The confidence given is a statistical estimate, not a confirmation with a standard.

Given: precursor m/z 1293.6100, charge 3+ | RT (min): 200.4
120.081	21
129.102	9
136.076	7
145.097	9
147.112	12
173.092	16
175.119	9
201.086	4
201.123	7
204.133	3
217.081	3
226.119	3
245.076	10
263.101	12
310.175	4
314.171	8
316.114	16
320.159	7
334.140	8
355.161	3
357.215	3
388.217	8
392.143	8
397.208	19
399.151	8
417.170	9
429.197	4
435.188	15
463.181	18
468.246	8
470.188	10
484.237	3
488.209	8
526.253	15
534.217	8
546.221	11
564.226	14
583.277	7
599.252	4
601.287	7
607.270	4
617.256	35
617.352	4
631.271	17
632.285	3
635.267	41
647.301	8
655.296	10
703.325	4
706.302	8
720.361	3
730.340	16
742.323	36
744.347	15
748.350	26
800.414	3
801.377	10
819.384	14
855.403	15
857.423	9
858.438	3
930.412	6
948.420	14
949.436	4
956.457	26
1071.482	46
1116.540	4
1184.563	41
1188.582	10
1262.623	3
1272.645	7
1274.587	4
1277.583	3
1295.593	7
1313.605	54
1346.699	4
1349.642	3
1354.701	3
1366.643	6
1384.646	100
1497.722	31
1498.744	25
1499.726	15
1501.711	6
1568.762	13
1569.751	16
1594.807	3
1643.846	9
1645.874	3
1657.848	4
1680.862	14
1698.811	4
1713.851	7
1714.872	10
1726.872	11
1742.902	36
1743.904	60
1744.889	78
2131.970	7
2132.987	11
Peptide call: YEILNSPEK[+43.0058]AC[+57.0215]SLAKTAFDEAIAELDTLSEESYK (confidence 0.90); alternatively [+43.0058]-YEILNSPEKAC[+57.0215]SLAKTAFDEAIAELDTLSEESYK (confidence 0.05)
Calculated mass: 3877.8455 Da
Bond coverage: 17 of 33
Protein: 14-3-3 protein zeta/delta (YWHAZ, P63104)
Neutral mass: 3877.808 Da
Order taken from the database: Y1-S6, P7-A10, C11-K15, T16-E20
Matched peaks (best match):
mz,ion
1384.646,y12
1313.605,y11
1071.482,y9
1184.563,y10
742.323,y6
1497.722,y13
956.457,y8
120.081,imm F
397.208,y3
463.181,int(AFDE)
316.114,int(DEA)
435.188,int(TAFD)
855.403,y7
526.253,y4
1568.762,y14
147.112,y1
2132.987,y19 M+1
801.377,b14-H2O 2+
655.296,y5
1188.582,b10
129.102,y1-H2O
392.143,int(FDE)
314.171,int(EAI)
334.140,int(AFD)
1295.593,y11-H2O
2131.970,y19
320.159,int(TAF)
136.076,imm Y
1366.643,y12-H2O
310.175,y2
703.325,b6-NH3
429.197,int(DEAI)
720.361,b6

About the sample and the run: The sample derives from Homo sapiens. Sample conditions: run type: fraction series; strain: HEK293; material: cells; dose: 250 µg peptide; fraction: 01. MS/MS fragmentation: HCD.